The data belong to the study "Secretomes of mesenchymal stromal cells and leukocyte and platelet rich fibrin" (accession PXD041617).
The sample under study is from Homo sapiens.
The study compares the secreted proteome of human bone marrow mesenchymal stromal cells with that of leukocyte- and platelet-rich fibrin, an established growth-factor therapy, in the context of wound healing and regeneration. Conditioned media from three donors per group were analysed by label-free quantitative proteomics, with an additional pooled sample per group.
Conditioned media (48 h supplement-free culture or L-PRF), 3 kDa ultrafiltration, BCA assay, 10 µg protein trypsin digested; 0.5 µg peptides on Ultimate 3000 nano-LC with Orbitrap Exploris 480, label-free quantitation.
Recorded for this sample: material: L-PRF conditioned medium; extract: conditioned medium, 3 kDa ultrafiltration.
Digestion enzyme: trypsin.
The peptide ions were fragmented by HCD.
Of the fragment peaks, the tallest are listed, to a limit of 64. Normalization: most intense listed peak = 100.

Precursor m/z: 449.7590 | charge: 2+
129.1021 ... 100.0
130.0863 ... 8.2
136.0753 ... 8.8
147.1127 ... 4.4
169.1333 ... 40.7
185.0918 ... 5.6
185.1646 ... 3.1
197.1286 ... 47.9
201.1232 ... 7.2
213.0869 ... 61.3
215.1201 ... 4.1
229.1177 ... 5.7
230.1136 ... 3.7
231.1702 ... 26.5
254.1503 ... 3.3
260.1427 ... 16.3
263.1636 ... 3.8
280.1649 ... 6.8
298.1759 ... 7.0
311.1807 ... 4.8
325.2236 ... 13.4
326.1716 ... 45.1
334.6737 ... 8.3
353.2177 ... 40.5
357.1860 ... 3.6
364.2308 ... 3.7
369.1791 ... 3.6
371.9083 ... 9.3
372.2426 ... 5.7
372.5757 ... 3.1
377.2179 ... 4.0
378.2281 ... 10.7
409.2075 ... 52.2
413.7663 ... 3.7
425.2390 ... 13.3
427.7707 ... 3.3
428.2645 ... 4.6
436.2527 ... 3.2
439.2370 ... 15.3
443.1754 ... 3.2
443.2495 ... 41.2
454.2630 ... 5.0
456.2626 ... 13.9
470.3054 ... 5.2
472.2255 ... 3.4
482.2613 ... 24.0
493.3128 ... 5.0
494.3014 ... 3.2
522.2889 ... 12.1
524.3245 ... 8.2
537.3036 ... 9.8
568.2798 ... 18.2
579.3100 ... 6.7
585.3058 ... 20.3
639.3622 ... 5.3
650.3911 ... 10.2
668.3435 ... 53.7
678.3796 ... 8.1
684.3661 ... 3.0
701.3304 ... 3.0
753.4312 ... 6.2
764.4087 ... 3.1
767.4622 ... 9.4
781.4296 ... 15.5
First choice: MKPVPDLV
Probability: 0.98
PTMs: none
Calculated monoisotopic mass: 897.4994 Da
Precursor mass error: +4.5 ppm
Explained intensity: 38%
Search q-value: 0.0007
Organism: Homo sapiens
Measured neutral mass: 897.503 Da
Order taken from the database: P3-V4, P5-D6
Peak identities:
ion	m/z
y2	231.1702
b2	260.1427
internal KPV	325.2236
internal PDL	326.1716
b6 2+	334.6737
internal PVPD	409.2075
y4-H2O	425.2390
b4-NH3	439.2370
y4	443.2495
b4	456.2626
internal PVPDL	522.2889
b6	668.3435
a7	753.4312
b7-NH3	764.4087
y7	767.4622
b7	781.4296